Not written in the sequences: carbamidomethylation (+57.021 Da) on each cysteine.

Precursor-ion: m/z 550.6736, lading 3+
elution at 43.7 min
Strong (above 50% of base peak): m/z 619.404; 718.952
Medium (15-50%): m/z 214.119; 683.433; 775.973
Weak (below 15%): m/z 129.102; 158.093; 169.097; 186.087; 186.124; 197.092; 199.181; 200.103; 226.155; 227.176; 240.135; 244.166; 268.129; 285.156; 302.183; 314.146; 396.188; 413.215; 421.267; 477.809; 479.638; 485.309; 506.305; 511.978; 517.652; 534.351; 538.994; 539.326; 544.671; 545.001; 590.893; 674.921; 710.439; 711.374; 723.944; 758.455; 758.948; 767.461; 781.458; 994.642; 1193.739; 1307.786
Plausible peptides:
1) VNAQGLLIRTVLQPK, 99%
Calculated mass: 1648.9988 Da | Matched intensity: 89% | Precursor neutral mass: 1648.999 Da | Stretches of unproven order: R9-V11, L12-Q13, P14-K15
Annotated peaks:
y2	244.166
y4	485.309
y7²⁺	421.267
y8²⁺	477.809
y9²⁺	534.351
y10²⁺	590.893
y11²⁺	619.404
y12²⁺	683.433
y13²⁺	718.952
y13³⁺	479.638
y14²⁺	775.973
y14³⁺	517.652
b2	214.119
b3	285.156
b4	413.215
y1-H2O	129.102
y2-H2O	226.155
y12-NH3²⁺	674.921
y13-NH3²⁺	710.439
y14-NH3²⁺	767.461
b2-NH3	197.092
b3-NH3	268.129
b4-NH3	396.188
a2	186.124
precursor-H2O³⁺	544.671
precursor-NH3³⁺	545.001
int(NA-CO)	158.093
int(NA)	186.087
int(LL-CO)	199.181
int(AQ)	200.103
int(LL)	227.176
int(NAQ)	314.146

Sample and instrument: Experimental condition: run type: standard. Fragmentation = HCD. No biological sample was used; the peptides were synthesised.